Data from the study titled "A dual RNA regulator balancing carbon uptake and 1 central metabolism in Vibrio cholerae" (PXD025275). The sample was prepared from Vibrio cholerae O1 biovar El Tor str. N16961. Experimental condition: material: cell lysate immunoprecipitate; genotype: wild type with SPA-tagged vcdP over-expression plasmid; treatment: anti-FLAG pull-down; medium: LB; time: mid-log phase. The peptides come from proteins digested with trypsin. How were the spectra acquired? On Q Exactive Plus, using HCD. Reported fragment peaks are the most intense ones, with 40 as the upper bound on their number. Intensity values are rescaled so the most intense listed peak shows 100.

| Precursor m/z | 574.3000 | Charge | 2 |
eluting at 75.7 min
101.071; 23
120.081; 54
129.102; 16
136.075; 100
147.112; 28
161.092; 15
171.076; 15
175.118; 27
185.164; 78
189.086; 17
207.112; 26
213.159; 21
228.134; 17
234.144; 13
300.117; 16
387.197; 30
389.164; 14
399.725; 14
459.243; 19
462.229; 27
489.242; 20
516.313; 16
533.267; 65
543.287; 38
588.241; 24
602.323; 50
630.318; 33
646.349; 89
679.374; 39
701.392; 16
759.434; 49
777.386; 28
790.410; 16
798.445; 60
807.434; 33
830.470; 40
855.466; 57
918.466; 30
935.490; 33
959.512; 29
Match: TSEALLASAER [99%]
Mods: none
Monoisotopic mass: 1146.5881 Da
Mass error: -2.3 ppm
Matched intensity: 30%
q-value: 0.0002
Protein match: Paraquat-inducible protein B (VC_1754, Q9KR88)
Protein positions: 453-463
Measured neutral mass: 1146.585 Da
Order not shown by the fragments: T1-S2, S8-E10
Matched peaks: 646.349 = y(6), 533.267 = y(5), 759.434 = y(7), 830.470 = y(8), 959.512 = y(9), 462.229 = y(4), 175.118 = y(1), 189.086 = b(2), 300.117 = b(3)-H2O, 171.076 = b(2)-H2O, 161.092 = a(2), 389.164 = b(4)